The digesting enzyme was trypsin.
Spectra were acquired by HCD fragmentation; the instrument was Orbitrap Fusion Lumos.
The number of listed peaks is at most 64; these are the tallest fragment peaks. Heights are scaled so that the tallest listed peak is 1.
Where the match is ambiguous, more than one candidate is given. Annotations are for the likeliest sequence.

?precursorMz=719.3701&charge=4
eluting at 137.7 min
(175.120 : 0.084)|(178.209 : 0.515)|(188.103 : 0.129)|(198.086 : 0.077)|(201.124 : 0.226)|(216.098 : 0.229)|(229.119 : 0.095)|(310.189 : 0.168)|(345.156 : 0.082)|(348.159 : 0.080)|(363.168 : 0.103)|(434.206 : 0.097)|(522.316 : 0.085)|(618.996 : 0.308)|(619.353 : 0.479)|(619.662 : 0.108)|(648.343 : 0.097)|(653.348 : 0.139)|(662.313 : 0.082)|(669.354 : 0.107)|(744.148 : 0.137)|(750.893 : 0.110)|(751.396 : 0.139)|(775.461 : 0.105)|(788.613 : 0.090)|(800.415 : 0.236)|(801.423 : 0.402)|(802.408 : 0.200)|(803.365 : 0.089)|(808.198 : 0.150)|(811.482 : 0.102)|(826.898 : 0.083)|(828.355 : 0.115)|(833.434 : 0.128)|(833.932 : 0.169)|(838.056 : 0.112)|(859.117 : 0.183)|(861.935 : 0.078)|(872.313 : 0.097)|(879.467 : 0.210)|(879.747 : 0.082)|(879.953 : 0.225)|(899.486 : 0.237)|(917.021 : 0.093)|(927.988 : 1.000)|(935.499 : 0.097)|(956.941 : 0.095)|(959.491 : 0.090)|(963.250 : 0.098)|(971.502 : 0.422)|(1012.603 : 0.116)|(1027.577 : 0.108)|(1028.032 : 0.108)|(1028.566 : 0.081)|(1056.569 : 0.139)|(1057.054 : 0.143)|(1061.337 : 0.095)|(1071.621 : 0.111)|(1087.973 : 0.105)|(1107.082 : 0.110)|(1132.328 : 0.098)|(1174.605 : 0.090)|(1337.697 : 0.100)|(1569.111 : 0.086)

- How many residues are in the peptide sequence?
  26 residues in total.

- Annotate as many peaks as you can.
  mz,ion
175.12,y1
653.35,y6
800.42,y7
899.49,y8
1027.58,y9
1337.70,y11
669.35,y11^2
750.89,y12^2
801.42,y13^2
879.47,y15^2
927.99,y16^2
619.00,y16^3
971.50,y17^2
1028.03,y18^2
1056.57,y19^2
1107.08,y20^2
216.10,b2
363.17,b3
434.21,b4
662.31,b6
198.09,b2-18
345.16,b3-18
803.37,b8-17
188.10,a2
201.12,internal VT
229.12,internal EV
348.16,internal FAE
751.40,y12^2 isotope

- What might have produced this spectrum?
  NTFAEVTGLSPGVTYYFKVFAVNHGR - very strong, 99%

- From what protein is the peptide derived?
  Fibronectin (FN1, G7N8U7), residues 959 to 984.

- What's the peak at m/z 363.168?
  m/z 363.168, ion b3, the first 3 residues (NTF), charge 1+.

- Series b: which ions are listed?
  b2, b3, b4 and b6.